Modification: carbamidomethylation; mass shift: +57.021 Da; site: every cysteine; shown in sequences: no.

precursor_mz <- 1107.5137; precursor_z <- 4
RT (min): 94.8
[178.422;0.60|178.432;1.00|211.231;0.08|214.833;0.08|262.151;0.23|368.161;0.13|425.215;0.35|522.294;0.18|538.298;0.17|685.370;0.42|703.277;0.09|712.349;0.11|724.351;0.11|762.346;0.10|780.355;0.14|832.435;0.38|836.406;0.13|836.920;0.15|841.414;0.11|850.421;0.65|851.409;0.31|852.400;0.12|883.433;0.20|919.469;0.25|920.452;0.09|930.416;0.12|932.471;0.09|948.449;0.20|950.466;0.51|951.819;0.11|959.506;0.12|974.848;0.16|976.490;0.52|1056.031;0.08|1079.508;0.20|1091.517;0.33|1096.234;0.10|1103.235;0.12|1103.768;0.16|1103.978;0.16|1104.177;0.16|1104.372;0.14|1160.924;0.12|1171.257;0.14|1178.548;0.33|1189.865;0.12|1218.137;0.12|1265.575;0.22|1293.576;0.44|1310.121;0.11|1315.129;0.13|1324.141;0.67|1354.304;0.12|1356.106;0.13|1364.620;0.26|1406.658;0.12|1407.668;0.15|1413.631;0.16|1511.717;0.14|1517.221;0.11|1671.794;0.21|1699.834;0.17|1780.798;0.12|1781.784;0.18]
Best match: GFYPSDIAVEWESNGQPENNYKTTPPVLDSDGSFFLYSR [very high, 99%]
Intensity explained: 55%
Bonds covered: 19 of 38
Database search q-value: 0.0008
Protein match: Immunoglobulin heavy constant gamma 4 (IGHG4, P01861)
Species: Homo sapiens
Order not shown by the fragments: G1-Y3, P4-I7, A8-V9, S13-Q16, P17-T24, P25-V27, S38-R39
Peak labels:
[178.422;0.60 [unassigned]|178.432;1.00 [unassigned]|211.231;0.08 [unassigned]|214.833;0.08 [unassigned]|262.151;0.23 [y_2]|368.161;0.13 [b_3]|425.215;0.35 [y_3]|522.294;0.18 [internal PPVLD]|538.298;0.17 [y_4]|685.370;0.42 [y_5]|703.277;0.09 [unassigned]|712.349;0.11 [unassigned]|724.351;0.11 [unassigned]|762.346;0.10 [b_7-H2O]|780.355;0.14 [b_7]|832.435;0.38 [y_6]|836.406;0.13 [unassigned]|836.920;0.15 [unassigned]|841.414;0.11 [y_15-H2O++]|850.421;0.65 [y_15++]|851.409;0.31 [unassigned]|852.400;0.12 [unassigned]|883.433;0.20 [unassigned]|919.469;0.25 [y_7]|920.452;0.09 [unassigned]|930.416;0.12 [unassigned]|932.471;0.09 [unassigned]|948.449;0.20 [unassigned]|950.466;0.51 [b_9]|951.819;0.11 [unassigned]|959.506;0.12 [unassigned]|974.848;0.16 [unassigned]|976.490;0.52 [y_8]|1056.031;0.08 [unassigned]|1079.508;0.20 [b_10]|1091.517;0.33 [y_9]|1096.234;0.10 [unassigned]|1103.235;0.12 [unassigned]|1103.768;0.16 [unassigned]|1103.978;0.16 [unassigned]|1104.177;0.16 [unassigned]|1104.372;0.14 [unassigned]|1160.924;0.12 [unassigned]|1171.257;0.14 [unassigned]|1178.548;0.33 [y_10]|1189.865;0.12 [unassigned]|1218.137;0.12 [unassigned]|1265.575;0.22 [b_11]|1293.576;0.44 [y_11]|1310.121;0.11 [unassigned]|1315.129;0.13 [y_23-H2O++]|1324.141;0.67 [y_23++]|1354.304;0.12 [unassigned]|1356.106;0.13 [b_24-NH3++]|1364.620;0.26 [b_24++]|1406.658;0.12 [y_12]|1407.668;0.15 [y_25-H2O++]|1413.631;0.16 [unassigned]|1511.717;0.14 [unassigned]|1517.221;0.11 [y_27++]|1671.794;0.21 [unassigned]|1699.834;0.17 [y_15]|1780.798;0.12 [b_16]|1781.784;0.18 [unassigned]]

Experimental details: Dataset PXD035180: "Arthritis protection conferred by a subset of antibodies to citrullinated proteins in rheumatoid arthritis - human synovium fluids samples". This sample is of Homo sapiens origin. Recorded for this sample: material: synovial fluid, immunoprecipitated; clinical group: rheumatoid arthritis. The proteins were cleaved with trypsin. Note that the data were acquired on Orbitrap Fusion Lumos with HCD fragmentation.